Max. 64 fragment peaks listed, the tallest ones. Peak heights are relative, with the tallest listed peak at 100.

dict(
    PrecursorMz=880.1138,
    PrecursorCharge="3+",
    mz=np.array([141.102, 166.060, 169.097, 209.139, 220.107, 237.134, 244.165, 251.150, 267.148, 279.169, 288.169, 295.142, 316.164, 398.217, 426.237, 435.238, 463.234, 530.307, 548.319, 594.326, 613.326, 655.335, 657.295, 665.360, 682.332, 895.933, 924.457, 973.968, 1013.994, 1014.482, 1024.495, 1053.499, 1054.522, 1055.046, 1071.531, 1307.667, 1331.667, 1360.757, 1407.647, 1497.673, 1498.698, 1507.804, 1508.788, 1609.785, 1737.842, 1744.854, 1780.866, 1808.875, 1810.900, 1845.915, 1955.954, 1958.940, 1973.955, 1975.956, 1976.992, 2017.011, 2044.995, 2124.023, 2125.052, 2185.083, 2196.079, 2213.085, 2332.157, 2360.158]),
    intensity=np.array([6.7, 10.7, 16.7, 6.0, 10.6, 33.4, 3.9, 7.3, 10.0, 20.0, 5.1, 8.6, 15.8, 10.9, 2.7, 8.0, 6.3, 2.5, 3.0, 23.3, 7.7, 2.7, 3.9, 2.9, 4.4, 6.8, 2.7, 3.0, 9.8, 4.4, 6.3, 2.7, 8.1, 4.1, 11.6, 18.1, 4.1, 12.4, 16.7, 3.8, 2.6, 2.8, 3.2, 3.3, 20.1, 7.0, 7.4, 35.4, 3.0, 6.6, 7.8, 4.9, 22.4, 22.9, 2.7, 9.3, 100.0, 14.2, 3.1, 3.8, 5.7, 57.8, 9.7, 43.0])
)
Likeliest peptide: VHPTLGSGTAETRPPENTQAPAFFL [99%]
Elemental formula: C118H180N32O37; Calculated mass: 2637.3187 Da; Error: +0.3 ppm; Intensity explained: 67%; Backbone bonds with an ion: 11 of 24; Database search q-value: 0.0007; Source protein: Serine/threonine-protein kinase/endoribonuclease IRE2 (ERN2, Q76MJ5); Protein positions: 376-400; Measured neutral mass: 2637.320 Da; Residues the ladder does not order: V1-H2, P3-T4, G6-R13, P14-N17, F24-L25
Peak labels: 279.169 y2, 426.237 y3, 594.326 y5, 665.360 y6, 1331.667 y12, 237.134 b2, 435.238 b4, 548.319 b5, 1307.667 b13, 1744.854 b17, 1845.915 b18, 1973.955 b19, 2044.995 b20, 1071.531 b21(2+), 2213.085 b22, 2360.158 b23, 530.307 b5-H2O, 1955.954 b19-H2O, 1013.994 b20-H2O(2+), 1014.482 b20-NH3(2+), 2124.023 b21-H2O, 2196.079 b22-NH3, 209.139 a2, 2017.011 a20, 2185.083 a22, 2332.157 a23, 141.102 int. AP-CO, 169.097 int. AP, 267.148 int. FF-CO, 295.142 int. FF, 316.164 int. PAF, 463.234 int. PAFF

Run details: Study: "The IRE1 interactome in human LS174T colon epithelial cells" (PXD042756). Material from Homo sapiens was analysed. Proteins were cut into peptides with trypsin. Data acquired on Q Exactive. The peak lists were processed by MaxQuant, which moves fragments of known charge to their 1+ m/z.